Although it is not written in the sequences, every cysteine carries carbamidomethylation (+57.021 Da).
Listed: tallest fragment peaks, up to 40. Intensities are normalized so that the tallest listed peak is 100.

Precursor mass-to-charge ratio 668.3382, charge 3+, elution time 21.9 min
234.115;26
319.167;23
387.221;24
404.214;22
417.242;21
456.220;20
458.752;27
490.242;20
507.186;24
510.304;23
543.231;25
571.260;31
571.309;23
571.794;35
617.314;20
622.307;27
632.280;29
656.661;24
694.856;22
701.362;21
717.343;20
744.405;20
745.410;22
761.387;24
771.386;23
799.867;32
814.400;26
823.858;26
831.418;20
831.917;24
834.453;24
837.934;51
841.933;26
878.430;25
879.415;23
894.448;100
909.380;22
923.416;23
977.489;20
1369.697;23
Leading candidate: SKDWVKPGQVCTVAGWGK, 60%
Peak labels: y8 = 878.430; y9 = 977.489; y16^2+ = 894.448; b6 = 744.405; y7-NH3 = 701.362; y13-H2O = 1369.697

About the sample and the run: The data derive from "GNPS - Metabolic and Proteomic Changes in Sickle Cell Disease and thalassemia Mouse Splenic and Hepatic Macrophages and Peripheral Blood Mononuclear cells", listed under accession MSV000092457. Taxonomy: Mus musculus. Experimental condition: material: spleen macrophages; health: beta-thalassemia; genotype: Hbbth3/+ (heterozygous beta1/beta2 globin deletion). Protease: trypsin. Acquisition was done on timsTOF Pro 2.